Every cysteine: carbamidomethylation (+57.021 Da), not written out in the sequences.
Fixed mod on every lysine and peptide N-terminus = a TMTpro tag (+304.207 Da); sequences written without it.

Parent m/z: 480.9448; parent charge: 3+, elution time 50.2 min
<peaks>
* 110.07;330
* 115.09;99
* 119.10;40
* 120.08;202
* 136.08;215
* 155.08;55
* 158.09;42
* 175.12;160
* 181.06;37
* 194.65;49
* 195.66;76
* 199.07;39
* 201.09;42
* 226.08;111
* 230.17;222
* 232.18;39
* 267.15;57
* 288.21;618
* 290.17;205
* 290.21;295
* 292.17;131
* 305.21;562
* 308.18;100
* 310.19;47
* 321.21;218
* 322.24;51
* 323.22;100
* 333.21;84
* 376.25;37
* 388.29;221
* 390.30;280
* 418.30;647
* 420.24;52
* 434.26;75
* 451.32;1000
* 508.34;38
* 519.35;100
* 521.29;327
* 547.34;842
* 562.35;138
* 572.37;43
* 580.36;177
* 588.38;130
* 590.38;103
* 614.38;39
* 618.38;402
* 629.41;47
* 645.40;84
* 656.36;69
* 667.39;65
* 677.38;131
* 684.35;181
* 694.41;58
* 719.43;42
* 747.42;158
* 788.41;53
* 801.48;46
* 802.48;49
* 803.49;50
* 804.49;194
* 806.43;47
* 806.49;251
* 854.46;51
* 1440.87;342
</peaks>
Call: IEAENEK [0.75] or LEAENEK [0.20]
Precursor neutral mass: 1439.813 Da
Fragment matches (best match): cleaved tag = 305.21; a1 = 390.30; b1 = 418.30; y1 = 451.32; a2 = 519.35; b2 = 547.34; y2-H2O = 562.35; y2 = 580.36; a3 = 590.38; b3 = 618.38; y3-NH3 = 677.38; y3 = 694.41; a4 = 719.43; b4 = 747.42; y4-NH3 = 806.43

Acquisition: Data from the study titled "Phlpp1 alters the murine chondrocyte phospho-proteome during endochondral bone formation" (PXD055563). Source species: Mus musculus. Recorded for this sample: material: chondrocytes; extract: total protein (unenriched); fraction: 06. Protein digestion was performed with trypsin. The mass spectrometer was Orbitrap Fusion Lumos.